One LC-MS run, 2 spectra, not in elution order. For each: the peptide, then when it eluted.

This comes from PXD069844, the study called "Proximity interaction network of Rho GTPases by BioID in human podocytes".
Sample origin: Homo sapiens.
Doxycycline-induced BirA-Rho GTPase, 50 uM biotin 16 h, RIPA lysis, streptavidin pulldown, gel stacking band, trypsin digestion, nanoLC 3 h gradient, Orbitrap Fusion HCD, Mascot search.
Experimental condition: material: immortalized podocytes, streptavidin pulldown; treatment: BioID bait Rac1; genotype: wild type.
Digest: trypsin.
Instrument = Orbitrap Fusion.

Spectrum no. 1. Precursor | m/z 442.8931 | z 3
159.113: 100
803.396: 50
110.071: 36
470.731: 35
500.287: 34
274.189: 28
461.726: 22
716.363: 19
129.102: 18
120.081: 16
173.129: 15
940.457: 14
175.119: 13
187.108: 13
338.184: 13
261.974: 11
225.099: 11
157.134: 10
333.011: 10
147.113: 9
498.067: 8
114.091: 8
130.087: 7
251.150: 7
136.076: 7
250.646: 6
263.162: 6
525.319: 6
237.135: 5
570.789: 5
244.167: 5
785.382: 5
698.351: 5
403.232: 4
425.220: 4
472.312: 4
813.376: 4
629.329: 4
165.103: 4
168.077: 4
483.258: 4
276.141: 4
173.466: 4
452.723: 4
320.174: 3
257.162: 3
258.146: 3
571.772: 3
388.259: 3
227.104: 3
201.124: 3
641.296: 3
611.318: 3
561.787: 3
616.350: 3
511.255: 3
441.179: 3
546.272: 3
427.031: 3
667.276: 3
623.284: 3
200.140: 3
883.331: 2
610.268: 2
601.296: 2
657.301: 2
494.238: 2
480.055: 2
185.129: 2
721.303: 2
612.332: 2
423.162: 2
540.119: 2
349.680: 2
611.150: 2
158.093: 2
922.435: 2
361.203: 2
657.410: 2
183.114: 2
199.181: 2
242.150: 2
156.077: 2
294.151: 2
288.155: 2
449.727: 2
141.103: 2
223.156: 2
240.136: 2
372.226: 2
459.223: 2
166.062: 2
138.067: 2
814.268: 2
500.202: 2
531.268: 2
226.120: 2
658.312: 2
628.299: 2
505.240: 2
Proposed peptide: SVTVHSSEPEVR (near certain, 99%)
Peaks accounted for: 110.07: Imm-H, 158.09: y1-NH3, 159.11: a2, 173.13: int VT-CO, 175.12: y1, 183.11: int VT-H2O, 187.11: b2, 201.12: int VT, 225.10: int HS, 227.10: int EP, 237.14: int VH, 250.65: y4++, 257.16: y2-NH3, 274.19: y2, 288.16: b3, 320.17: int TVH-H2O, 338.18: int TVH, 349.68: b7++, 403.23: y3, 425.22: int TVHS, 441.18: int HSSE, 461.73: y8-H2O++, 470.73: y8++, 483.26: y4-NH3, 500.29: y4, 511.26: y9-H2O++, 561.79: y10-H2O++, 570.79: y10++, 611.32: b6, 629.33: y5, 698.35: b7, 716.36: y6, 785.38: y7-H2O, 803.40: y7, 922.44: y8-H2O, 940.46: y8
tR = 46.1 min

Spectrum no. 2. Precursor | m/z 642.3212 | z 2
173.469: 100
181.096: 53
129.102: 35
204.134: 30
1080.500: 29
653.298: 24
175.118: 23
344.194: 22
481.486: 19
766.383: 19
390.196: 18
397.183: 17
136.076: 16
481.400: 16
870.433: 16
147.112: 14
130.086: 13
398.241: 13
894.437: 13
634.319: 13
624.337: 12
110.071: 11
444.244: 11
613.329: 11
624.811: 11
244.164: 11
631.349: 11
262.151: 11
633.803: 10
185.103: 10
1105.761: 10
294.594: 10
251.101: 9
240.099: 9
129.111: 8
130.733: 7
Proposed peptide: [+27.9949]-RPDQQLQGEGK (very likely, 85%)
Peaks accounted for: 129.10: y1-H2O, 130.09: y1-NH3, 147.11: y1, 185.10: b1, 204.13: y2, 390.20: y4, 397.18: b3, 613.33: y6-H2O, 631.35: y6, 633.80: parent-NH3++, 653.30: b5, 766.38: b6, 870.43: y8-NH3, 894.44: b7, 1080.50: b9
tR = 54.7 min